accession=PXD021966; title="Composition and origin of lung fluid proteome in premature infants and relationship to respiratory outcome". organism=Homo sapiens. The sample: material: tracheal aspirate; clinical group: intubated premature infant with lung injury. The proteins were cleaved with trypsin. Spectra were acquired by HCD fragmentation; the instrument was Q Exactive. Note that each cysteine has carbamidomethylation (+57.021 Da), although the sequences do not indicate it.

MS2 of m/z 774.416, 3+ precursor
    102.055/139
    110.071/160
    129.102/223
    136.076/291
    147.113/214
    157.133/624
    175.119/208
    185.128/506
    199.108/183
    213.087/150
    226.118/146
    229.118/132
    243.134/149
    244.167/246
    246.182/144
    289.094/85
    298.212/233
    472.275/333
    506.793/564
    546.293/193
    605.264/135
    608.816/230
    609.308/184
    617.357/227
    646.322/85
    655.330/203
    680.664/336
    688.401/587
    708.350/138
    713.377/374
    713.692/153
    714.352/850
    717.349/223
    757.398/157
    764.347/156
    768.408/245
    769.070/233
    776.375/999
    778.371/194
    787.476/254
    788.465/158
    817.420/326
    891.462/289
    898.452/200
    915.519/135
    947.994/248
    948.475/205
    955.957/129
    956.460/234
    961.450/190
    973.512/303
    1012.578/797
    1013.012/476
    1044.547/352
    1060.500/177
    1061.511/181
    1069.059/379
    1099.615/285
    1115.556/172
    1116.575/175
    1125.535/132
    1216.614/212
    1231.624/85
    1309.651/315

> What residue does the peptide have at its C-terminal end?
Arginine [R].

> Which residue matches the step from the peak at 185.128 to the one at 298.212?
Delta = 113.084; match: leucine or isoleucine (L/I) (residue mass 113.084).

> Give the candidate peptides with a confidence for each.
{"ALLEVNKGHEMSPQVATLIDR": 0.99}

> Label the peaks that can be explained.
* 102.055 = imm E
* 110.071 = imm H
* 157.133 = a2
* 175.119 = y1
* 185.128 = b2
* 226.118 = internal-PQ
* 229.118 = internal-EV
* 243.134 = internal-LE
* 298.212 = b3
* 506.793 = y9++
* 546.293 = b10++
* 617.357 = y5
* 646.322 = b12-H2O++
* 655.330 = b12++
* 688.401 = y6
* 768.408 = prec-H2O+++
* 787.476 = y7
* 817.420 = b15++
* 898.452 = y16++
* 915.519 = y8
* 947.994 = y17++
* 1012.578 = y9
* 1069.059 = y19++
* 1099.615 = y10
* 1116.575 = y20-H2O++
* 1309.651 = b12

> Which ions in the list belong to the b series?
b2, b3, b10, b12 and b15.

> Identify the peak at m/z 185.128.
You are looking at b2 at m/z 185.128, which corresponds to the first 2 residues (AL), charge 1+.

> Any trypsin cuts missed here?
1 left uncut: after K7.